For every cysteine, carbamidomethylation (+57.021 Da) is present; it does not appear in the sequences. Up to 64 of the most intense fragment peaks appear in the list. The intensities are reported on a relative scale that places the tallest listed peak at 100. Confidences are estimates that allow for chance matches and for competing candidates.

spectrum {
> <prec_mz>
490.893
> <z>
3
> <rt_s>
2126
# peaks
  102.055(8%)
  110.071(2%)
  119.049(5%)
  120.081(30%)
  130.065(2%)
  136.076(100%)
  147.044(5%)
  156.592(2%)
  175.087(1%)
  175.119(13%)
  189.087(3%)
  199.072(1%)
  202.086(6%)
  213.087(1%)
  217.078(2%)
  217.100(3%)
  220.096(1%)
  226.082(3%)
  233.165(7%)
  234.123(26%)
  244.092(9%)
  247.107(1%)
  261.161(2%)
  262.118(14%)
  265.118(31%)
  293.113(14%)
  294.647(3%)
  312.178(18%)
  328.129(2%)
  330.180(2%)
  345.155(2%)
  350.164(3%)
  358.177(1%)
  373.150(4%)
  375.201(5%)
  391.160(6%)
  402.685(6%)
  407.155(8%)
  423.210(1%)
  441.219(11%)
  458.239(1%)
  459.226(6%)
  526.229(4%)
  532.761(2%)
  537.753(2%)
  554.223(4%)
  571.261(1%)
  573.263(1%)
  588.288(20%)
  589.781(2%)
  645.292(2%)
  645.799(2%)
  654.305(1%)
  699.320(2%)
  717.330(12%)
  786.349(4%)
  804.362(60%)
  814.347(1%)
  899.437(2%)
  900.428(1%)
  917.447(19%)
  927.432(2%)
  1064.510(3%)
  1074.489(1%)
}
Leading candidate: YENFISEFEHR [0.99]
Modifications: none; Elemental formula: C67H91N17O21; Theoretical neutral mass: 1469.6575 Da; Matched intensity: 91%; Cleavages seen: 10 of 10; Source protein: 26S proteasome non-ATPase regulatory subunit 13 (PSMD13, Q9UNM6)
Ions assigned:
| m/z | ion |
|---|---|
| 175.119 | y1 |
| 312.178 | y2 |
| 156.592 | y2++ |
| 441.219 | y3 |
| 588.288 | y4 |
| 294.647 | y4++ |
| 717.330 | y5 |
| 804.362 | y6 |
| 402.685 | y6++ |
| 917.447 | y7 |
| 459.226 | y7++ |
| 1064.510 | y8 |
| 532.761 | y8++ |
| 589.781 | y9++ |
| 654.305 | y10++ |
| 293.113 | b2 |
| 407.155 | b3 |
| 554.223 | b4 |
| 423.210 | y3-H2O |
| 571.261 | y4-NH3 |
| 699.320 | y5-H2O |
| 350.164 | y5-H2O++ |
| 786.349 | y6-H2O |
| 899.437 | y7-H2O |
| 645.292 | y10-H2O++ |
| 265.118 | a2 |
| 526.229 | a4 |
| 226.082 | int EN-H2O |
| 233.165 | int FI-CO |
| 234.123 | int NF-CO |
| 244.092 | int EN |
| 261.161 | int FI |
| 262.118 | int NF |
| 373.150 | int ENF-H2O |
| 375.201 | int NFI |
| 391.160 | int ENF |
| 102.055 | Imm-E |
| 110.071 | Imm-H |
| 120.081 | Imm-F |
| 136.076 | Imm-Y |
| 645.799 | y10-H2O++ iso1 |

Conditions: The analysed material came from Homo sapiens. Recorded for this sample: run type: fraction series; strain: Hep3B; material: cells; health: hepatocellular carcinoma; method: Q Exactive, data-dependent LC-MS/MS; fraction: fraction 2. Fragmentation = HCD.